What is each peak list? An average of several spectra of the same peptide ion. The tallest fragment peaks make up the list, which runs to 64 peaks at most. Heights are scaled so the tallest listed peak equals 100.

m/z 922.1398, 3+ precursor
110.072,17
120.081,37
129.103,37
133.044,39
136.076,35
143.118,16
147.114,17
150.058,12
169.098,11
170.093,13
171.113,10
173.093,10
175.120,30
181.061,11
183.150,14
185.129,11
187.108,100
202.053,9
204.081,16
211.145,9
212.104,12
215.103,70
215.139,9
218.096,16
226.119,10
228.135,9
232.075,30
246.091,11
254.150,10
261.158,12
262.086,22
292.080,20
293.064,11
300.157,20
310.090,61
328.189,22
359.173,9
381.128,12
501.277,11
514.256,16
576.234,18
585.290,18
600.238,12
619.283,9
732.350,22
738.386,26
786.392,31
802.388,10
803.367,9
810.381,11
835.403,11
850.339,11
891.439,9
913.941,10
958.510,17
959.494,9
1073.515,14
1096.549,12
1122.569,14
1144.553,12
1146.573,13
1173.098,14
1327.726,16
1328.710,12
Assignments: 120.081 -> Imm-F, 133.044 -> Imm-C(cam), 136.076 -> Imm-Y, 150.058 -> y1, 187.108 -> a2, 215.103 -> b2, 292.080 -> y2-H2O, 300.157 -> int IAD, 310.090 -> y2, 328.189 -> b3, 381.128 -> y3, 514.256 -> b5, 576.234 -> int PAEYD, 585.290 -> b6, 732.350 -> b7, 1327.726 -> b12, 1328.710 -> b12 isotope
Peptide candidates:
1) DVIADAFLQQILLRPAEYDVIAC[+57.0215]M (confidence 90%)
Chemical formula: C124H198N30O37S2; Monoisotopic mass: 2763.3976 Da; Bond coverage: 9 of 23; From protein: Isocitrate dehydrogenase [NADP] (icd, P08200); Residues: 279-302; Species: Escherichia coli

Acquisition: The sample originates from Escherichia coli. Fragmentation was done with HCD.